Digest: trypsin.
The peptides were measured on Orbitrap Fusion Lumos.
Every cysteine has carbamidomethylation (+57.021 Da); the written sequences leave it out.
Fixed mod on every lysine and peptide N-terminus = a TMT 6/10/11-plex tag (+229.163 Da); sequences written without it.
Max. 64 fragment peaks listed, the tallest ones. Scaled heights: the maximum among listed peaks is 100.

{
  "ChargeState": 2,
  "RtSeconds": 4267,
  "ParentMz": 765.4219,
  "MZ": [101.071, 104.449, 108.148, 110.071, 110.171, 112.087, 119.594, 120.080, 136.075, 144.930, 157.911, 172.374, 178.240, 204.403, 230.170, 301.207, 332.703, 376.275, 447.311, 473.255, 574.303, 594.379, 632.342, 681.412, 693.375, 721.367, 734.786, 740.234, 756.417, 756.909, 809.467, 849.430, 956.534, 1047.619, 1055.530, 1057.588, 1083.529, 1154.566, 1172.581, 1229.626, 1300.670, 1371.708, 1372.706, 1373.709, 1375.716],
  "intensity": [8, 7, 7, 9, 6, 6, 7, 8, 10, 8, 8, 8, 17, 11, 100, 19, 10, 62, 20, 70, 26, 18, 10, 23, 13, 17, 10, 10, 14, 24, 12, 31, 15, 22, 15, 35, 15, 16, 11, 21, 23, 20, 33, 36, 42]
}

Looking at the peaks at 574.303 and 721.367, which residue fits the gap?
The match is phenylalanine (F): gap 147.064, residue mass 147.068.

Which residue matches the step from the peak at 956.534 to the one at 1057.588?
They sit 101.054 apart, and that matches threonine (T) (residue mass 101.048).

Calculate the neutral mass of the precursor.
The expression (m/z − 1.00728) × 2 evaluates to 1528.829 Da.

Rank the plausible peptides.
AGDTFQSFAK
Confidence: secure, 99%

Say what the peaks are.
cleaved tag (230.170); b3 (473.255); y1 (376.275); y7 (1057.588); b6 (849.430); b4 (574.303); p-NH3++ (756.909); y4 (681.412); y9 (1229.626); y2 (447.311); b1 (301.207); y3 (594.379); b5 (721.367); b9 (1154.566); y6 (956.534); b8 (1083.529); a8 (1055.530); p-H2O++ (756.417); a5 (693.375); y5 (809.467); immonium Q (101.071); immonium F (120.080)